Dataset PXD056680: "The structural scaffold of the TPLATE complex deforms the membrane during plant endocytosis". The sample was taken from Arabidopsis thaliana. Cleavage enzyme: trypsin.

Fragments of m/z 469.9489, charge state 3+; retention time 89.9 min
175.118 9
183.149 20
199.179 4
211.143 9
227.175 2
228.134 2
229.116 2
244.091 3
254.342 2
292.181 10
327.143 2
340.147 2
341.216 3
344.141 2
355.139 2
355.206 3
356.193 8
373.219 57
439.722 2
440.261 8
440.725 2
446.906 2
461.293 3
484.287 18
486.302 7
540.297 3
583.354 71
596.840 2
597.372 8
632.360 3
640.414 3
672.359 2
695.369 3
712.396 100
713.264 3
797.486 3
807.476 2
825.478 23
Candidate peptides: {"RLVDLDLPIPTR": "almost certain"}
Modified residues: none
Error: +0.2 ppm
Bonds covered: 7 of 11
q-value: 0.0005
Marked peaks:
175.12 → y1
373.22 → y3
486.30 → y4
583.35 → y5
292.18 → y5++
484.29 → b4
597.37 → b5
712.40 → b6
825.48 → b7
355.21 → y3-H2O
356.19 → y3-NH3
695.37 → b6-NH3
807.48 → b7-H2O
797.49 → a7
183.15 → LP-CO internal
211.14 → LP internal
229.12 → DL internal